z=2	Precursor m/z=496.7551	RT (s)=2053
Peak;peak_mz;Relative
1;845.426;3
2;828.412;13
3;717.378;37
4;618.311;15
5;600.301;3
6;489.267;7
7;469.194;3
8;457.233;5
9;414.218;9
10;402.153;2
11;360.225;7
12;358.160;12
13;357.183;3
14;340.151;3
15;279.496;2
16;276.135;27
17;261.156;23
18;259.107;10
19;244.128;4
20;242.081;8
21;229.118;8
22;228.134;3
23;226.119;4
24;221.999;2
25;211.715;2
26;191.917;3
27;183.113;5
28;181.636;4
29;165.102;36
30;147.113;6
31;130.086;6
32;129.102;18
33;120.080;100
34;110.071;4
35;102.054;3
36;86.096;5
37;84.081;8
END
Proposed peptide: FQVEEVNK
Confidence in the match: very strong
Also possible: none
Modifications: none
Error: -1.8 ppm
Intensity explained: 79%
Backbone bonds with an ion: 6 of 7
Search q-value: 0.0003
Order not shown by the fragments: F1-Q2
Identified fragments: imm(F) 120.080 | y6 717.378 | b2 276.135 | y2 261.156 | y1-H2O 129.102 | y5 618.311 | y7-NH3 828.412 | int. VEE 358.160 | b2-NH3 259.107 | y7-H2O²⁺ 414.218 | imm(K-NH3) 84.081 | int. VE 229.118 | y3 360.225 | y4 489.267 | y1 147.113 | y1-NH3 130.086 | int. VEEV 457.233 | y2-NH3 244.128 | y5-H2O 600.301 | imm(E) 102.054 | int. QV 228.134 | int. VEE-H2O 340.151

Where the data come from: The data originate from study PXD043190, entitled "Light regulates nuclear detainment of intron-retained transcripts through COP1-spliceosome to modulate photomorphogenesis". The sample material stems from Arabidopsis thaliana. Proteolytic enzyme: trypsin. Note that the data were acquired on Orbitrap Fusion with HCD fragmentation.